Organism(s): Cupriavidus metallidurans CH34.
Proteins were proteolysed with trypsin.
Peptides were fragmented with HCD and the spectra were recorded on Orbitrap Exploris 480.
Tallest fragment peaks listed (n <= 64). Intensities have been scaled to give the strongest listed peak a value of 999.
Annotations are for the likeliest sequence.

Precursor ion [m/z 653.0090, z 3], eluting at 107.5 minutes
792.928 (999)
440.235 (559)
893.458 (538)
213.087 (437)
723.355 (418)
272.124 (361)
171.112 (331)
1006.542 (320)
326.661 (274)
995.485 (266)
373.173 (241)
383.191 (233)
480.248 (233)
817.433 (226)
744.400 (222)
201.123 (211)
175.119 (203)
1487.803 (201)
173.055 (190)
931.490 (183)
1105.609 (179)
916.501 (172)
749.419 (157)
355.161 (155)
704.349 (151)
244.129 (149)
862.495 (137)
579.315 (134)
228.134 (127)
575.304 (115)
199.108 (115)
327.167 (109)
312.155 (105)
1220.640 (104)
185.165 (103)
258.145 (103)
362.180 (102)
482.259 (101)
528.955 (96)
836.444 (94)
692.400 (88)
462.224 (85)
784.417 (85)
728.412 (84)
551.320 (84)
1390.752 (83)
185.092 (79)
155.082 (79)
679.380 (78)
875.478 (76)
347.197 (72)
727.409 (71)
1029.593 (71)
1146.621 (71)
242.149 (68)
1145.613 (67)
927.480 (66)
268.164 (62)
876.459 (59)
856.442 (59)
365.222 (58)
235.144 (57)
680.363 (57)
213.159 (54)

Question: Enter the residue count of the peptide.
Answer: Its length is 19 residues.

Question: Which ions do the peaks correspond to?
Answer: 155.08 int(PG), 171.11 int(GL), 173.06 b2, 175.12 y1, 185.09 int(PD-CO), 185.17 int(VL-CO), 199.11 int(TP), 201.12 int(VT), 213.09 int(PD), 213.16 int(VL), 242.15 int(GIA), 244.13 a3, 258.15 int(GVT), 268.16 int(PGL), 272.12 b3, 326.66 y5 2+, 355.16 b4-H2O, 362.18 y6 2+, 373.17 b4, 383.19 int(PGLD), 440.24 y3, 480.25 int(PPGLD), 482.26 int(PGLDV), 579.32 int(PPGLDV), 723.36 y6, 744.40 y14 2+, 784.42 y15-NH3 2+, 792.93 y15 2+, 836.44 y7, 893.46 y8, 1006.54 y9, 1105.61 y10, 1220.64 y11, 1390.75 y13, 1487.80 y14

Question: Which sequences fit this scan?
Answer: DGVTPPGLDVLGIAPDHQR (prob. 99%)
Another precursor seems to contribute: VQLQTTQGAIVIELDAEK [z=3] - 228.13 b2, 575.30 y5, 704.35 y6, 817.43 y7, 916.50 y8